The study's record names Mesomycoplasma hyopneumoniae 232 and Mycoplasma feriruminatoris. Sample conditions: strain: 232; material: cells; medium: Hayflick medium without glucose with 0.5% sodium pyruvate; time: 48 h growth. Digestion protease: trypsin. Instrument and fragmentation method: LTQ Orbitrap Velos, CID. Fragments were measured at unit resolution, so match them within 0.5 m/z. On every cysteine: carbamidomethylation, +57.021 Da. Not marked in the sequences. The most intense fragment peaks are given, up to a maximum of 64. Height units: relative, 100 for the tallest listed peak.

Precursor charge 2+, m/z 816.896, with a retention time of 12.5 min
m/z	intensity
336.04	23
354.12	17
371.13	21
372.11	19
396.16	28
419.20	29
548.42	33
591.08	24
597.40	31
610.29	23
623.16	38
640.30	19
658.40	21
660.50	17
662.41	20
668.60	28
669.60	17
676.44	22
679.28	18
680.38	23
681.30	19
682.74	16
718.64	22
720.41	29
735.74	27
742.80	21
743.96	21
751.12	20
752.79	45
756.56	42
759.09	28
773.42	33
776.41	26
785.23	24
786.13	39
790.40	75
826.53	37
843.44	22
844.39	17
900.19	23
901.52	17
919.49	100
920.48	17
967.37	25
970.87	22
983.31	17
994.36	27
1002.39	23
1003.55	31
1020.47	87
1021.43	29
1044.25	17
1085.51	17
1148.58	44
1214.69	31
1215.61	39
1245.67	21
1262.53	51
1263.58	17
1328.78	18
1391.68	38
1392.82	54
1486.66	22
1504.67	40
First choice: KIENQTENQENSAK
Probability: 0.99
Not ruled out: none
Formula: C65H109N21O28
Calculated mass: 1631.7751 Da
Cleavages seen: 12 of 13
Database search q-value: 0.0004
Protein match: Large ribosomal subunit protein uL23 (rplW, Q601L3)
Order not fixed by the main ion series: S12-A13
Peak identities: y8 (919.49), y9 (1020.47), y7 (790.40), y11 (1262.53), y13(2+) (752.79), y10 (1148.58), y13 (1504.67), y12 (1391.68), y5 (548.42), y7-NH3 (773.42), b10 (1214.69), y4 (419.20), y9 13C (1021.43), y6 (676.44), b13 (1486.66), b7 (843.44), b3 (371.13), y6-H2O (658.40), b11 (1328.78), b9 (1085.51), y8 13C (920.48), y11 13C (1263.58)